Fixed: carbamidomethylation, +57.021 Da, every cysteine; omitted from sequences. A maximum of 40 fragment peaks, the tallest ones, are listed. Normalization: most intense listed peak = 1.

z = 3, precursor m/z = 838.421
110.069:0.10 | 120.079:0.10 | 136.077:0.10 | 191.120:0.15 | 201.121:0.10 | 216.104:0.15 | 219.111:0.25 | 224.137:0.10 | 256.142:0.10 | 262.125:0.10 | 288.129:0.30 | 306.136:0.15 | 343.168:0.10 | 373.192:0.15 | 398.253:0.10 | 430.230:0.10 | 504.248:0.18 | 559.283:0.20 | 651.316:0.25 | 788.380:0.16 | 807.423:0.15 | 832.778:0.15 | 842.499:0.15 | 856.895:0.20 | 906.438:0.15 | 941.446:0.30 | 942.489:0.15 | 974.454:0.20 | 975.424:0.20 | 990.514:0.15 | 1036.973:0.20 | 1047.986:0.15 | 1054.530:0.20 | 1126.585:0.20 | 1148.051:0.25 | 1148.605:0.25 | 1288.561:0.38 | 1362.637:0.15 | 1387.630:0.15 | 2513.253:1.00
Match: FASLDVTHAALVNSLWHFGGNEK
Match confidence: probable, 90%
Close rivals: n/a
Elemental formula: C115H169N31O33
Calculated mass: 2512.2499 Da
Intensity explained: 29%
Order taken from the database: F1-A2, S3-D5, V6-A9, A10-L11, V12-L15, G19-K23
Peak identities: {"288.129": "b3-H2O", "651.316": "y6", "219.111": "b2", "974.454": "y8", "1126.585": "b11", "504.248": "y5", "788.380": "y7", "191.120": "a2", "942.489": "b9", "990.514": "y18^2", "110.069": "H immonium", "120.079": "F immonium"}

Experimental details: enzyme=trypsin.